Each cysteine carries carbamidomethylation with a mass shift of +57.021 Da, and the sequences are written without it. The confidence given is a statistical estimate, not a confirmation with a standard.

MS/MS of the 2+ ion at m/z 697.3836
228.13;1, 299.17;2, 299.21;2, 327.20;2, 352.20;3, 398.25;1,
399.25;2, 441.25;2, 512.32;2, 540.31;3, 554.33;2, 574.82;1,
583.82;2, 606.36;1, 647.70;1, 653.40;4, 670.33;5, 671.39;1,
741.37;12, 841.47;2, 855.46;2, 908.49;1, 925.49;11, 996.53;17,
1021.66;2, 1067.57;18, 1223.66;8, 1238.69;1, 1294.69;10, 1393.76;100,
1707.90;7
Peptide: VAGVAAALAHK[hydroxyisobutyryl]YH
Probability: 0.90
Modified residues: hydroxyisobutyrylation on K11
Calculated mass: 1392.7514 Da
Precursor error: +0.9 ppm
Explained intensity: 88%
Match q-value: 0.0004
Peptide ends: one end was not made by the enzyme
Ion assignments: 670.33 y4 | 741.37 y5 | 925.49 y7 | 996.53 y8 | 1067.57 y9 | 583.82 y10^2 | 1223.66 y11 | 1294.69 y12 | 228.13 b3 | 327.20 b4 | 540.31 b7 | 653.40 b8 | 1238.69 b12 | 299.21 a4 | 512.32 a7 | 1393.76 p | 352.20 int. HK[hydroxyisobutyryl]

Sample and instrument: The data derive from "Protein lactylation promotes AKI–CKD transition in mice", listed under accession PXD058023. Origin (species): Mus musculus. Conditions of this sample: material: kidney. Digestion enzyme: trypsin. The measurements were made on timsTOF Pro. These are deconvoluted peaks, so an ion of higher charge, the precursor included, can appear at its 1+ m/z.